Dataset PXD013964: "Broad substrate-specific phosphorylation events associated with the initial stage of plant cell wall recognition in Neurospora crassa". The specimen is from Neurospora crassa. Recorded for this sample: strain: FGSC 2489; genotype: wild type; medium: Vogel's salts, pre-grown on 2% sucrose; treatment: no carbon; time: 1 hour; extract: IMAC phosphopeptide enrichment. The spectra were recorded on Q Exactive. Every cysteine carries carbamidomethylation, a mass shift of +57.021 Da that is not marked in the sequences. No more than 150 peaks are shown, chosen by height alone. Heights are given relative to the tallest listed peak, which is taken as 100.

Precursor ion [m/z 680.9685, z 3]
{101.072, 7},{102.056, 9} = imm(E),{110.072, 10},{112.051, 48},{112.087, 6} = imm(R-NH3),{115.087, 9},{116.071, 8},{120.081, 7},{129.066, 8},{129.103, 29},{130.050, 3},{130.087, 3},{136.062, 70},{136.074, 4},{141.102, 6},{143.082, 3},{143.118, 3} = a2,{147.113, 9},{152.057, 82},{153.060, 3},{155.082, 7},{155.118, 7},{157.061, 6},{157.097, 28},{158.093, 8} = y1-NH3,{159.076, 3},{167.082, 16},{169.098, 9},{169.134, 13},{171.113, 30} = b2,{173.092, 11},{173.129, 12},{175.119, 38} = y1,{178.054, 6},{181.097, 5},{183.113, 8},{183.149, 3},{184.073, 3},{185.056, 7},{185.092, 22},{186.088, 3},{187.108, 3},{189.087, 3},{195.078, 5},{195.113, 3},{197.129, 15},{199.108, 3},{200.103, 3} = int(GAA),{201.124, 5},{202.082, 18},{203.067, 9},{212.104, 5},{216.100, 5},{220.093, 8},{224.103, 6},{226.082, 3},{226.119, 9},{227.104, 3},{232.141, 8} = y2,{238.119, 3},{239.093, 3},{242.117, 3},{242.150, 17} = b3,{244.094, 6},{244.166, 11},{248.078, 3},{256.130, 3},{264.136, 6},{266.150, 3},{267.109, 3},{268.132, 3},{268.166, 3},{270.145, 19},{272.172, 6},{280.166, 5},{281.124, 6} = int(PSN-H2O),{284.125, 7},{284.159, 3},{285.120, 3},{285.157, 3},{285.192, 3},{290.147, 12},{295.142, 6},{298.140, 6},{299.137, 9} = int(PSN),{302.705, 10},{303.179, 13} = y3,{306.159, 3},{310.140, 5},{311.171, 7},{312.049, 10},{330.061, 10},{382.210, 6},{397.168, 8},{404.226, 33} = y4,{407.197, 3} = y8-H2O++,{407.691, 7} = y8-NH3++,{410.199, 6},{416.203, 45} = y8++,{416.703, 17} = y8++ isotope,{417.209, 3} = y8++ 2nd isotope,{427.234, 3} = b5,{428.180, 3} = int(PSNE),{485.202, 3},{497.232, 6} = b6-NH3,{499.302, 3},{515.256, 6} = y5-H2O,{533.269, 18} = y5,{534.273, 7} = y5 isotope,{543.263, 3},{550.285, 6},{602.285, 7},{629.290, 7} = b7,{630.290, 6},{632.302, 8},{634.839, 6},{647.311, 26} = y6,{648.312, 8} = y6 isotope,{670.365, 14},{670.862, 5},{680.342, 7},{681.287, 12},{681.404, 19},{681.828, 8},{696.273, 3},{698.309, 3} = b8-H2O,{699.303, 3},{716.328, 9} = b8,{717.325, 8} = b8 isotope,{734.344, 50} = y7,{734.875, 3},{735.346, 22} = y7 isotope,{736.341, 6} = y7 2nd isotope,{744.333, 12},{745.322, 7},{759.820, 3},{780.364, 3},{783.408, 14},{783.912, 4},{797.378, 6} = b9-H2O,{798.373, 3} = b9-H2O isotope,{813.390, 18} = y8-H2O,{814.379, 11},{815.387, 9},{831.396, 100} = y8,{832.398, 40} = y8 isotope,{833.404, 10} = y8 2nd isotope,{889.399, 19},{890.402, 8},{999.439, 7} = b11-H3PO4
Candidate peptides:
* LGAANSDSVDS[+79.9663]LPSNETAGR - likely
* LGAANSDS[+79.9663]VDSLPSNETAGR - unlikely